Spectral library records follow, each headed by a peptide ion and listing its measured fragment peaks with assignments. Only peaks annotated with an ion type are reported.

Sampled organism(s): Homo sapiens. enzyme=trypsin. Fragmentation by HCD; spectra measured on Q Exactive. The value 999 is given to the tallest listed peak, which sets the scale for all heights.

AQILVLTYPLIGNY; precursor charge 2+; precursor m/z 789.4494
136.076	468	Imm-Y
172.072	261	int GN
182.081	165	y1
183.076	162	b2-17
183.149	157	int PL-28
200.103	999	b2
211.144	381	int PL
213.160	91	int LV
227.176	167	int IL
279.097	119	y2-17
285.156	79	int IGN
296.125	134	y2
313.187	633	b3
324.228	203	int PLI
326.243	136	int ILV
336.119	68	y3-17
353.146	99	y3
374.207	111	int YPL
381.250	102	int PLIG
398.277	79	a4
426.271	280	b4
466.229	121	y4
495.290	93	int PLIGN
525.339	180	b5
659.341	104	y6-17
676.366	498	y6
839.428	126	y7
884.524	77	b8-18
Certainty: 0.99

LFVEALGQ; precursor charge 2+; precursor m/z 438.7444
72.081	295	Imm-V
84.045	280	Imm-E-18
86.097	999	Imm-L/I
101.071	100	Imm-Q
102.055	179	Imm-E
120.081	496	Imm-F
129.066	60	y1-18
130.050	639	y1-17
147.077	735	y1
157.134	51	int AL-28
185.128	77	int AL
186.087	96	y2-18
187.072	712	y2-17
201.087	90	int EA
204.098	710	y2
219.149	107	int FV-28
229.118	188	int VE
233.165	465	a2
247.144	126	int FV
261.160	426	b2
296.161	59	int EAL-18
300.155	364	y3-17
314.170	130	int EAL
317.181	52	y3
360.229	81	b3
376.187	80	int FVE
447.224	119	int FVEA
489.269	49	b4
532.312	47	a5
560.307	62	b5
Certainty: 0.99